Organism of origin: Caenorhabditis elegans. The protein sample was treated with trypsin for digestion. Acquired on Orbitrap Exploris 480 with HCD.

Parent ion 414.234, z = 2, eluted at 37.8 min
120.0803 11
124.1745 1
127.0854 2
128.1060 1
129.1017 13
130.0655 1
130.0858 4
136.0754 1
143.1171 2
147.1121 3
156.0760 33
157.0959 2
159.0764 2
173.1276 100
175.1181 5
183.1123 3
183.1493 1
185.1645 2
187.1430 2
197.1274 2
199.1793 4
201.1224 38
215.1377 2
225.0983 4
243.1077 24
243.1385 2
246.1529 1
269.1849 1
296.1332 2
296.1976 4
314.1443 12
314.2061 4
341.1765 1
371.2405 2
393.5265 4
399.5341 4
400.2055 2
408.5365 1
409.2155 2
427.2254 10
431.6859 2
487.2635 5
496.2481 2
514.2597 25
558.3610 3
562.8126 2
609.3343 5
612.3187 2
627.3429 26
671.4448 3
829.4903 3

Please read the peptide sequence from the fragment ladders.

The neutral mass calculated from the precursor m/z 414.234 and charge 2+ is 826.453 Da.

Series: y; read from: C-terminus; start: water plus a proton (19.018):
y1 156.0760: +137.0582 = H
y2 243.1077: +87.0317 = S
y3 314.1443: +71.0366 = A
y4 427.2254: +113.0811 = L/I
y5 514.2597: +87.0343 = S
y6 627.3429: +113.0832 = L/I
Step from the final y ion to the whole peptide (MH+): 200.12 = a gap that fits L/I + S, or T + V (order open)

Beginning at a proton (1.007), read the b ions from the N-terminus:
b2 201.1224: +200.1151 = a gap that fits L/I + S, or T + V (order open)
b3 314.2061: +113.0837 = L/I

Combined: [gap 200.1151]LSLASH. These steps give only the mass of each gap. I and L are not distinguished.

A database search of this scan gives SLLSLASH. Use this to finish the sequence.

200.1151 Da is SL, whose residues add up to 200.116.
The whole peptide comes to 826.455 Da, against 826.453 measured.

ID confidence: 0.99
Annotation:
173.1276	a2
201.1224	b2
156.0760	y1
627.3429	y6
514.2597	y5
243.1077	y2
314.1443	y3
427.2254	y4
609.3343	y6-H2O
225.0983	y2-H2O
296.1976	b3-H2O
314.2061	b3
183.1123	b2-H2O
296.1332	y3-H2O
496.2481	y5-H2O
409.2155	y4-H2O
159.0764	AS internal